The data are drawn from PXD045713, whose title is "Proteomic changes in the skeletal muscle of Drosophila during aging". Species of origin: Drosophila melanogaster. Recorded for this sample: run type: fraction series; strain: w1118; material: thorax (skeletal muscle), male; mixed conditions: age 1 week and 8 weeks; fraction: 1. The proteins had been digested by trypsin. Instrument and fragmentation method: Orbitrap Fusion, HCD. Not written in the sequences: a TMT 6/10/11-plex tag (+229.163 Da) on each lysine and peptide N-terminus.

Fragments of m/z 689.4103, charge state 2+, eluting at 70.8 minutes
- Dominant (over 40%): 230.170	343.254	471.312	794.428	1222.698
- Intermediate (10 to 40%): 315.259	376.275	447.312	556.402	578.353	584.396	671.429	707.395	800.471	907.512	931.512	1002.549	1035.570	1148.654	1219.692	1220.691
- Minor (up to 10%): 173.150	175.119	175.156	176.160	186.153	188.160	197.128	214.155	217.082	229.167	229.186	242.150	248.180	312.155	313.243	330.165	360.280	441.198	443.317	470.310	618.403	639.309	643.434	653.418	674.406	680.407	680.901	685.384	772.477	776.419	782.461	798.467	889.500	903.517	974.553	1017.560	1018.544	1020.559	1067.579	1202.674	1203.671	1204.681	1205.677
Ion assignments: y1 = 376.275; y2 = 447.312; y3 = 578.353; y4 = 707.395; y5 = 794.428; y6 = 907.512; y7 = 1035.570; b1 = 343.254; b2 = 471.312; b3 = 584.396; b4 = 671.429; b5 = 800.471; b6 = 931.512; b7 = 1002.549; y5-H2O = 776.419; y6-H2O = 889.500; y7-H2O = 1017.560; y7-NH3 = 1018.544; b4-H2O = 653.418; b5-H2O = 782.461; a1 = 315.259; a2 = 443.317; a3 = 556.402; a4 = 643.434; a5 = 772.477; a6 = 903.517; a7 = 974.553; parent-H2O++ = 680.407; parent-NH3++ = 680.901; internal QL-CO = 214.155; internal SE = 217.082; internal QL = 242.150; internal LSE-H2O = 312.155; internal LSE = 330.165; intact tag = 230.170
ID: LQLSEMAK
Match probability: 99%
Molecular formula: C55[13C]8H110N12[15N]2O17S | Intensity explained: 77% | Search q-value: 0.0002 | From protein: Calbindin-32 (Cbp53E, P41044) | Residues: 197-204 | Taxon: Drosophila melanogaster | Precursor neutral mass: 1376.806 Da